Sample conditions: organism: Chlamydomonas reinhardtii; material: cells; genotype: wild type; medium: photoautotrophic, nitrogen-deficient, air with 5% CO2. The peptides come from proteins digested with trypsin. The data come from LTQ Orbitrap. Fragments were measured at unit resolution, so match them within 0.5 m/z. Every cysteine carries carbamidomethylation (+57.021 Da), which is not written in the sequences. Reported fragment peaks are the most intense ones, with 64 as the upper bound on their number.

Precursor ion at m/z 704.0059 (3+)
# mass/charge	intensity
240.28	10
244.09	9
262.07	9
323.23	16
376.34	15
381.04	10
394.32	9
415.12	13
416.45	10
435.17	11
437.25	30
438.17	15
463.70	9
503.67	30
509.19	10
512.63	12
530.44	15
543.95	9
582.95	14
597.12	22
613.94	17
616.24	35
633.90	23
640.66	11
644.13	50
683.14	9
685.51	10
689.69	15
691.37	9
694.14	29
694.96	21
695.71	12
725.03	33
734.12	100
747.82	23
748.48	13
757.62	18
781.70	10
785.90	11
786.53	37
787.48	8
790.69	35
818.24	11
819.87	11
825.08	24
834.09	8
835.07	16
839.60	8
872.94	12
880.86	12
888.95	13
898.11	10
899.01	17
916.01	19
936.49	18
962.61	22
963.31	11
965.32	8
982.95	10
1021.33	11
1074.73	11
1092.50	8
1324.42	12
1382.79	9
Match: SVEQSIGGS(ph)VDGQGLLQLDK (confidence 0.70); alternatively SVEQS(ph)IGGSVDGQGLLQLDK (confidence 0.25)
Peak assignments (top candidate): y2-H2O (244.09); y2 (262.07); b10-H3PO4++ (463.70); b10-H2O++ (503.67); b10++ (512.63); y10++ (543.95); b13-H3PO4++ (613.94); y5 (616.24); b6 (644.13); b14++ (691.37); y14-H2O++ (725.03); y14++ (734.12); b15++ (747.82); y7 (786.53); y7 iso1 (787.48); y15++ (790.69); y16++ (834.09); y17++ (898.11); b18-H2O++ (916.01); y18++ (962.61); b19++ (982.95); b13 (1324.42)